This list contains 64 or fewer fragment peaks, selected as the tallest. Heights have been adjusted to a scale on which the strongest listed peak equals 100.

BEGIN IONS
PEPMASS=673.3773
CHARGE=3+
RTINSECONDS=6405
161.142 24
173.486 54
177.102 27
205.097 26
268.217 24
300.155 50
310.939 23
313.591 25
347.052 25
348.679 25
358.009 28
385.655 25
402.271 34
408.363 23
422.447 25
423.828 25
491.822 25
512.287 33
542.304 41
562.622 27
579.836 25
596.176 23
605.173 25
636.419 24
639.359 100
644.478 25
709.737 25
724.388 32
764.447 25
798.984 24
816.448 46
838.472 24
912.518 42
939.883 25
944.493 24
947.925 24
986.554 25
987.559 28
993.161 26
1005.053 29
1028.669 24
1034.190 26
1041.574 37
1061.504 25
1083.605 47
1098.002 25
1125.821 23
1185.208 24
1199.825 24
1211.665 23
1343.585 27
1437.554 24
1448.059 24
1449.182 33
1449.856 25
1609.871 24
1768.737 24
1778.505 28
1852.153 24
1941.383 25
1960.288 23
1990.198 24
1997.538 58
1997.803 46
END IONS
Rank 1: LGELLNTPPPGLDEAVAIAK - probable, 90%
PTMs: none
Precursor mass error: +0.3 ppm
Observed mass: 2017.110 Da
Residues whose order the peaks leave open: L1-E3, L4-T7, G11-L12, D13-V16, A17-K20
Peak assignments: b3 300.155, y4 402.271, y11(2+) 542.304, y13(2+) 639.359, b7-NH3 724.388, y8 816.448, b8 838.472, y10 986.554, y10 13C 987.559, y11 1083.605

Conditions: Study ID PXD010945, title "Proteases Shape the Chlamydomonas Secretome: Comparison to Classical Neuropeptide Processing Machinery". The sample analysed here came from Chlamydomonas reinhardtii. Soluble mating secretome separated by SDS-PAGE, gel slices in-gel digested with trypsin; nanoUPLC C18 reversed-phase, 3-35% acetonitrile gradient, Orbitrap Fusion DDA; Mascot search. The sample: material: soluble secretome of mating gametes; extract: SDS-PAGE gel slice, tryptic digest. The digestion used trypsin. Measured on Orbitrap Fusion.